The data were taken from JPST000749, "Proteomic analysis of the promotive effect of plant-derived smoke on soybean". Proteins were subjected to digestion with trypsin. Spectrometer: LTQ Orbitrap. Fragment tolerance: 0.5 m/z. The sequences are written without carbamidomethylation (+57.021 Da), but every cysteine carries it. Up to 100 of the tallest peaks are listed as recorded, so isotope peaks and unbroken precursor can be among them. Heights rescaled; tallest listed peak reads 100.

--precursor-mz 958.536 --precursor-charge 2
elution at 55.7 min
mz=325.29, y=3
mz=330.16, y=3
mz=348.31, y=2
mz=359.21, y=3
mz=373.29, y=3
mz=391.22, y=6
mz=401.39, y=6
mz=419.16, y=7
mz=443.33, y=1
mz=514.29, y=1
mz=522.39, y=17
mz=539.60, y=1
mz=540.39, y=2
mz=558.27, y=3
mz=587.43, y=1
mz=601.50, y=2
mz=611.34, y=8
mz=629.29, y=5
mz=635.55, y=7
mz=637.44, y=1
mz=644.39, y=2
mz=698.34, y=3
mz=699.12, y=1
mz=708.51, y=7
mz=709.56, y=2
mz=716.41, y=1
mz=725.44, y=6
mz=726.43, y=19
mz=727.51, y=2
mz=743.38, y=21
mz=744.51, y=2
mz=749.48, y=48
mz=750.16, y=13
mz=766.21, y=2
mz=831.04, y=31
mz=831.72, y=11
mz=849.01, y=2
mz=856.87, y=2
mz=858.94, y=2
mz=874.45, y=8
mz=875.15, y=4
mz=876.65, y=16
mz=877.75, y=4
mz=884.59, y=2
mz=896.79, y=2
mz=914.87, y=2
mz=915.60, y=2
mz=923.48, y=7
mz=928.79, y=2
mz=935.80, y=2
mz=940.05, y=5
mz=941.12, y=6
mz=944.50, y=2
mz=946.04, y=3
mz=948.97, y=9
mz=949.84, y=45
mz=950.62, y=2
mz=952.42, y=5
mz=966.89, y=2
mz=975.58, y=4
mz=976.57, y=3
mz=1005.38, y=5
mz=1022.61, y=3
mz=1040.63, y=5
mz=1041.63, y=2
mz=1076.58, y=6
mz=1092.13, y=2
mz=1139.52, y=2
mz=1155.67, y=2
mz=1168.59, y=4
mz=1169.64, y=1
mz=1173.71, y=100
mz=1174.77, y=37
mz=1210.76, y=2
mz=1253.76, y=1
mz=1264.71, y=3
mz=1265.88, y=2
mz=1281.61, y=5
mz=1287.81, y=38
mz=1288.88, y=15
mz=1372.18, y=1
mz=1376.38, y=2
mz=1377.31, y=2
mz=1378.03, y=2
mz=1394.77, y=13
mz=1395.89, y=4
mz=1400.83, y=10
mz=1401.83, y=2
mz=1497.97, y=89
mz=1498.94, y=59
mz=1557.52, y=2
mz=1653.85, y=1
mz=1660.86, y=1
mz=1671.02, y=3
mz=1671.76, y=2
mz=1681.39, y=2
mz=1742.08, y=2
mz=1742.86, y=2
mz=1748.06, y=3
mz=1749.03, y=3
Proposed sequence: APSYPINPTVQLIYIAR
P(correct): 99%
Modifications: none
Theoretical neutral mass: 1915.0567 Da
Matched intensity: 81%
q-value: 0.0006
Fragment ions: 359.21 y3, 522.39 y4, 876.65 y7, 975.58 y8, 1076.58 y9, 1173.71 y10, 1287.81 y11, 644.39 y11 2+, 1400.83 y12, 1497.97 y13, 749.48 y13 2+, 831.04 y14 2+, 1748.06 y15, 874.45 y15 2+, 419.16 b4, 629.29 b6, 743.38 b7, 1040.63 b10, 1168.59 b11, 1281.61 b12, 1394.77 b13, 1671.02 b15, 1155.67 y10-H2O, 611.34 b6-H2O, 725.44 b7-H2O, 726.43 b7-NH3, 923.48 b9-H2O, 1022.61 b10-H2O, 1264.71 b12-NH3, 391.22 a4, 949.84 p-H2O 2+, 727.51 b7-NH3 isotope, 744.51 b7 isotope, 877.75 y7 isotope, 976.57 y8 isotope, 1041.63 b10 isotope, 1169.64 b11 isotope, 1174.77 y10 isotope, 1265.88 b12-NH3 isotope, 1288.88 y11 isotope, 1395.89 b13 isotope, 1401.83 y12 isotope, 1498.94 y13 isotope, 1749.03 y15 isotope